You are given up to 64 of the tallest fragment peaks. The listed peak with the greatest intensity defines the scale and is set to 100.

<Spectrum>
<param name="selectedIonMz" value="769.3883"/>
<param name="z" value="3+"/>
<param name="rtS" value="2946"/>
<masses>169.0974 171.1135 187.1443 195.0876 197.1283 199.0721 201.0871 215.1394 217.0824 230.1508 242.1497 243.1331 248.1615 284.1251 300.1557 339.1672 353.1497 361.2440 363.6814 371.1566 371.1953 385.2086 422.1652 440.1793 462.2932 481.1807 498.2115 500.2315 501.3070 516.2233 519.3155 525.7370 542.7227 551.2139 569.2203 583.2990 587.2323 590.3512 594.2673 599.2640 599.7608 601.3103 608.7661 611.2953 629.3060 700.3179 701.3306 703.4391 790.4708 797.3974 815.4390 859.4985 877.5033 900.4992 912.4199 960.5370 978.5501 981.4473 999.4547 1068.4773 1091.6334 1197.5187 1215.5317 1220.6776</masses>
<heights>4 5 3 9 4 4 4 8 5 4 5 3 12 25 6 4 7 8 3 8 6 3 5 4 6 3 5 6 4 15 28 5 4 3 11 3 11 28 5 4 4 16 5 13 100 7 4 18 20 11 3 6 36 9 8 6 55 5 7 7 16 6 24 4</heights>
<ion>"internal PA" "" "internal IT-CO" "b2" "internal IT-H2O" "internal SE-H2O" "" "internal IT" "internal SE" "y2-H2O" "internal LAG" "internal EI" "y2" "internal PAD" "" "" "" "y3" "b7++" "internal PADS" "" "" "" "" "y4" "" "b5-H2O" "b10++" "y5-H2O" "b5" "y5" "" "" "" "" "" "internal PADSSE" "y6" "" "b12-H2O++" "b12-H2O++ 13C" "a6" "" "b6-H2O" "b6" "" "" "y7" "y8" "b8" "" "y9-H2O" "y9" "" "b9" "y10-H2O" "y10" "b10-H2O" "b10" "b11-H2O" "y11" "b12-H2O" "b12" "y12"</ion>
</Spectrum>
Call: GHGTYIPADSSEITSSLAGTLTK (very high)
Mods: none | Chemical formula: C99H160N26O37 | Theoretical neutral mass: 2305.1438 Da | Explained intensity: 85% | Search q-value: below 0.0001 | Protein: Uncharacterized protein (FUG_LOCUS179057, A0A2H3H330) | Position in protein: 57-79 | Species: Gibberella zeae | Order not fixed by the main ion series: G1-H2, G3-Y5, T22-K23

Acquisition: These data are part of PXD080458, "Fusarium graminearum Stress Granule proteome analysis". The sample material stems from Fusarium graminearum. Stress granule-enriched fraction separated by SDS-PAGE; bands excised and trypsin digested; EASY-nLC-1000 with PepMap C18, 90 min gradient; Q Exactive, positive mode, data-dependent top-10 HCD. Conditions of this sample: extract: stress granule-enriched fraction. Enzymatic digestion was performed using trypsin. MS/MS acquired on Q Exactive.